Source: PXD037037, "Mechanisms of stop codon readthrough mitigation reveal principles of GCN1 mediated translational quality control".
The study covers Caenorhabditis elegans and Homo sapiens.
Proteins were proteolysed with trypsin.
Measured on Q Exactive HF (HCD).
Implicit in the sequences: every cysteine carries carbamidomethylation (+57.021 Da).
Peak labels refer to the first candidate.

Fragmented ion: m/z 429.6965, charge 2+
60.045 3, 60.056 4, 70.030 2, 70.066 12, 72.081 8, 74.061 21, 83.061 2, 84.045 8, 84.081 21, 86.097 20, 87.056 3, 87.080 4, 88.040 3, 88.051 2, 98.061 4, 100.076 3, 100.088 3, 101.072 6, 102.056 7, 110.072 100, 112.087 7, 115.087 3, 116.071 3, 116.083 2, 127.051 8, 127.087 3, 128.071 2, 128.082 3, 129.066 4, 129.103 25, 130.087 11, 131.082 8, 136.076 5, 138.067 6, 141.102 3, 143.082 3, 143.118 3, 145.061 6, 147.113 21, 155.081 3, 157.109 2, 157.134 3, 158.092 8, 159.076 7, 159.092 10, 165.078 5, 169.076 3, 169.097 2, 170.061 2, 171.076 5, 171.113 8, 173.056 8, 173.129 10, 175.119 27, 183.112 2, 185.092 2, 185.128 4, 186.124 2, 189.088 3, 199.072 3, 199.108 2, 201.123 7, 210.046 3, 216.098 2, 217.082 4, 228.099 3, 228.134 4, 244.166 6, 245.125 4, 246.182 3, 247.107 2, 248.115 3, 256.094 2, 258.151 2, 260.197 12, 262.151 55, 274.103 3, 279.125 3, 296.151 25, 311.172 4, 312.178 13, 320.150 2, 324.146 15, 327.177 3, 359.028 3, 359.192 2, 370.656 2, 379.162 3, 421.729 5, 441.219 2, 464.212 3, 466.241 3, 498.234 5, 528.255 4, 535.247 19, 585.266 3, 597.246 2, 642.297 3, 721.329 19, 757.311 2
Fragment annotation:
* 110.072 = immonium H
* 262.151 = y2
* 175.119 = y1
* 296.151 = a2
* 721.329 = y6
* 535.247 = y5
* 324.146 = b2
* 159.092 = immonium W
* 158.092 = y1-NH3
* 112.087 = immonium R-NH3
* 245.125 = y2-NH3
* 464.212 = y4
* 88.040 = immonium D
* 60.045 = immonium S
* 274.103 = internal ASD
* 256.094 = internal ASD-H2O
* 157.109 = y1-H2O
* 597.246 = b5
Matches:
1) HWASDSR: secure, 98%
Modifications: none | Theoretical neutral mass: 857.3780 Da | Precursor mass error: +0.5 ppm | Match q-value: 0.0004 | Protein: Guanine nucleotide-binding protein subunit beta-1 (gpb-1, P17343) | Protein positions: 62-68 | Termini: one end was not made by the enzyme | Order not shown by the fragments: S4-D5